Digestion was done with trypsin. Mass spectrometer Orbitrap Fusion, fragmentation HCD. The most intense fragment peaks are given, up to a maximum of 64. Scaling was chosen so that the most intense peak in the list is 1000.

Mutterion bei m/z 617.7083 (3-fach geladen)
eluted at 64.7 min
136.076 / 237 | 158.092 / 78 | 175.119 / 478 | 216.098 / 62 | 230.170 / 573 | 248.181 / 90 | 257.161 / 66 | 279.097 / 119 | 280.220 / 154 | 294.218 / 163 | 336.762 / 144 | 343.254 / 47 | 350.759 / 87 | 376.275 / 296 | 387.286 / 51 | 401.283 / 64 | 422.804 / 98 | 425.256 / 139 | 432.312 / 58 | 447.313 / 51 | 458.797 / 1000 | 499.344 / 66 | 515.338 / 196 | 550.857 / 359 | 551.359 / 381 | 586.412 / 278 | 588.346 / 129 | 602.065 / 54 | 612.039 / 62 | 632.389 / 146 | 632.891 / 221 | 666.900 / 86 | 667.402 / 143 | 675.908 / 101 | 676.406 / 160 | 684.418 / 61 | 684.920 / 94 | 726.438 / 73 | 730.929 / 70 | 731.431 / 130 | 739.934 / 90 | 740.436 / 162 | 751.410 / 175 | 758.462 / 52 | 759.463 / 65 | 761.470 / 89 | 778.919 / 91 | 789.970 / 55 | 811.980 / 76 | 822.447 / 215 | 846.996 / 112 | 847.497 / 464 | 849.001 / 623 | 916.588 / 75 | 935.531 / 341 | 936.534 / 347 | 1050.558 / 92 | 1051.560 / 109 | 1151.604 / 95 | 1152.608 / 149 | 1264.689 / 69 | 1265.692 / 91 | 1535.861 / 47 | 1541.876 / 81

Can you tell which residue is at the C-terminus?
Arginine [R].

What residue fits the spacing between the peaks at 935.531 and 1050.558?
The peaks are 115.027 apart, matching aspartate (D) with residue mass 115.027.

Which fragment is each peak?
y1+ +R 175.119, y5+ 588.346, y6+ +Y 751.410, y7+ +A 822.447, y8+ +I 935.531, y9+ +D 1050.558, y10+ +T 1151.604, y11+ +I 1264.689, b1++ +(tmt)-K(tmt) 294.218, b2++ +I 350.759, b3++ +T 401.283, b4+ +D 916.588, b4++ 458.797, b5++ +I 515.338, b6++ +A 550.857, b7++ +Y 632.389, b8++ +S 675.908, b9++ +Q 739.934, y1-NH3+ 158.092, y2-NH3+ 257.161, b8-H2O++ 666.900, b9-H2O++ 730.929, precursor-NH3+++ 612.039, internal-SQ 216.098, imm(Y) 136.076, intact tag 230.170, b6++ iso1 551.359, b7++ iso1 632.891, b8++ iso1 676.406, y8+ iso1 936.534, y9+ iso1 1051.560, y11+ iso1 1265.692

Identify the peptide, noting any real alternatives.
1) (tmt)-K(tmt)ITDIAYSQVVR, 0.99

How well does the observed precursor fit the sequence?
The m/z calculates to 617.7083, so the error is 0.0 ppm.

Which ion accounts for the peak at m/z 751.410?
The signal at m/z 751.410 corresponds to y6+, namely the last 6 residues (YSQVVR), charge 1+.

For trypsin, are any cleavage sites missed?
missed=1; after K1.

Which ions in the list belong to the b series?
b1, b2, b3, b4, b5, b6, b7, b8 and b9.